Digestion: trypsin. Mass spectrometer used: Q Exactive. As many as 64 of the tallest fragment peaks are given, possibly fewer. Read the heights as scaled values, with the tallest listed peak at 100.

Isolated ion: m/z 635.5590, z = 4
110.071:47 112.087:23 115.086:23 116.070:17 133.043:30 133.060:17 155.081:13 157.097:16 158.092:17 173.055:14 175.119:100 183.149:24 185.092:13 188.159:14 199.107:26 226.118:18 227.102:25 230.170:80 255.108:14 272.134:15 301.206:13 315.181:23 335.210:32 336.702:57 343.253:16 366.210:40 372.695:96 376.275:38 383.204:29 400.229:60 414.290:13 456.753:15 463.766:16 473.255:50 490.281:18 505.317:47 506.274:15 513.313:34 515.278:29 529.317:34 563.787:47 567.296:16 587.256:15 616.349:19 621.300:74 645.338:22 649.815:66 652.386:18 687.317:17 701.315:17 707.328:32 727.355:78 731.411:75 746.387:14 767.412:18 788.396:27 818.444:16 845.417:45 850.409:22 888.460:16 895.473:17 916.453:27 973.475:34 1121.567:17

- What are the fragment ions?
  - 112.087: immonium R-NH3
- 133.043: immonium C(cam)
- 158.092: y1-NH3
- 173.055: internal GD
- 175.119: y1
- 199.107: internal PE-CO
- 226.118: internal PQ
- 227.102: internal PE
- 230.170: tag ion
- 272.134: internal DR
- 301.206: b1
- 315.181: b4²⁺
- 335.210: y5²⁺
- 372.695: b5²⁺
- 383.204: y3-NH3
- 400.229: y3
- 456.753: y7²⁺
- 473.255: b3
- 506.274: b8²⁺
- 513.313: y4
- 563.787: b9²⁺
- 621.300: b10²⁺
- 649.815: y10²⁺
- 652.386: y5-NH3
- 701.315: b11²⁺
- 707.328: y11²⁺
- 727.355: b5-NH3
- 767.412: y6-NH3
- 895.473: y7-NH3
- 1121.567: y9-NH3

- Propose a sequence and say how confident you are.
  (+229.16)-AGDRDPLGN(+0.98)DC(+57.02)PEQDRLPQR - 0.98

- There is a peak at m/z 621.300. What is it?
  The peak at m/z 621.300 belongs to b10²⁺, i.e. the first 10 residues (AGDRDPLGND), charge 2+.

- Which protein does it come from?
  UbiA prenyltransferase domain-containing protein 1 (UBIAD1, Q9Y5Z9), residues 21 to 40.

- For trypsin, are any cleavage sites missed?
  Yes, 2; the enzyme did not cut after R4 and R16.

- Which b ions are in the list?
  b1, b3, b4, b5, b8, b9, b10 and b11.